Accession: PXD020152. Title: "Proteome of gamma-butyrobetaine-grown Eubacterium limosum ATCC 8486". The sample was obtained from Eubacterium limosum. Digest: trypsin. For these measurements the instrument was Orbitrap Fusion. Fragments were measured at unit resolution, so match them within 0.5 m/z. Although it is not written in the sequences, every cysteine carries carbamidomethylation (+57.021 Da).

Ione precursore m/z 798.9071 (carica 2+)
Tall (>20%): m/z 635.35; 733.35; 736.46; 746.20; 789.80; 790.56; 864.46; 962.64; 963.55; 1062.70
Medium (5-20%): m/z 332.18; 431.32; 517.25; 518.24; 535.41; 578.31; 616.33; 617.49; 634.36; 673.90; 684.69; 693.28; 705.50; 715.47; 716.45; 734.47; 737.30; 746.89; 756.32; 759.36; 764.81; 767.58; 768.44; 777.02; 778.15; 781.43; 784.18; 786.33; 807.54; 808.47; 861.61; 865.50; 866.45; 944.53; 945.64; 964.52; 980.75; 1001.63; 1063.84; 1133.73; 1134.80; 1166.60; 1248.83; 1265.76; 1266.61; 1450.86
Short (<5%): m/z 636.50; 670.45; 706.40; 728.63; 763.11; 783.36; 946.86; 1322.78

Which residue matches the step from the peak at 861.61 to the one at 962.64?
The two peaks differ by 101.03; this matches threonine (T), residue mass 101.05.

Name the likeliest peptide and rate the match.
1) SYNVAVVGATGM(ox)VGQK | 0.99

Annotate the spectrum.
{"332.18": "y3", "431.32": "y4", "517.25": "b5-18", "518.24": "b5-17", "535.41": "b5", "578.31": "y5", "616.33": "b6-18", "617.49": "b6-17 or y6-18", "634.36": "b6", "635.35": "y6", "636.50": "y6 iso1", "673.90": "y14(2+)", "705.50": "a7", "715.47": "b7-18", "716.45": "b7-17", "733.35": "b7", "734.47": "b7 iso1", "736.46": "y7", "737.30": "y7 iso1", "789.80": "precursor-18(2+)", "807.54": "y8", "808.47": "y8 iso1", "861.61": "b9", "864.46": "y9", "865.50": "y9 iso1", "944.53": "b10-18", "962.64": "b10", "963.55": "y10", "964.52": "y10 iso1", "1001.63": "b11-18", "1062.70": "y11", "1063.84": "y11 iso1", "1133.73": "y12", "1134.80": "y12 iso1", "1166.60": "b12", "1248.83": "b13-17", "1265.76": "b13", "1266.61": "b13 iso1", "1322.78": "b14", "1450.86": "b15"}

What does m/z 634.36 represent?
You are looking at b6 at m/z 634.36, which corresponds to the first 6 residues (SYNVAV), charge 1+.

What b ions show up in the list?
b5, b6, b7, b9, b10, b12, b13, b14 and b15.